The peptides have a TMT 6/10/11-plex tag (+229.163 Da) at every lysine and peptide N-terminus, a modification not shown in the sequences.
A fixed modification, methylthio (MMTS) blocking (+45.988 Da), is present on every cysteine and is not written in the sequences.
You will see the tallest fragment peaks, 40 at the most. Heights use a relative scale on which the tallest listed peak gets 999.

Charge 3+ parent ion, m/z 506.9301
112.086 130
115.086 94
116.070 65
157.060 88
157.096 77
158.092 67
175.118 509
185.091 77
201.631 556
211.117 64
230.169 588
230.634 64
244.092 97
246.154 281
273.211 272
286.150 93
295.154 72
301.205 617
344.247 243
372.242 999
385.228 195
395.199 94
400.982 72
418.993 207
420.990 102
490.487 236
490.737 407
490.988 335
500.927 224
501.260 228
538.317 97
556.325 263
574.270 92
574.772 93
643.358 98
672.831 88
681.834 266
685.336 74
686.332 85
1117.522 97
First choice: AAPSSSSGAGDARR, probability 99%
Elemental formula: C57[13C]4H104N21[15N]O23; Matched intensity: 70%; Residues the ladder does not order: P3-S4, S7-D11, A12-R13
Peak identities: y1 at 175.118, y3++ at 201.631, y8++ at 395.199, y12++ at 574.270, b1 at 301.205, b2 at 372.242, b4 at 556.325, b5 at 643.358, b11 at 1117.522, b13++ at 672.831, y1-NH3 at 158.092, y3-NH3 at 385.228, y7-NH3 at 685.336, b4-H2O at 538.317, a1 at 273.211, a2 at 344.247, precursor-H2O+++ at 500.927, int. PS-CO at 157.096, int. PS at 185.091, int. AGD at 244.092, R-NH3 immonium at 112.086, tag ion at 230.169, precursor-H2O+++ 13C at 501.260, y12++ 13C at 574.772

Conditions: Species listed for the study: Mus musculus and Rattus norvegicus. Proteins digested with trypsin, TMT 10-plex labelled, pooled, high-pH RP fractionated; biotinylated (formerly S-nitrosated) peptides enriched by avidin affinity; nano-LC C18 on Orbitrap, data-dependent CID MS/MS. Digestion enzyme: trypsin. The peptides were measured on Q Exactive HF.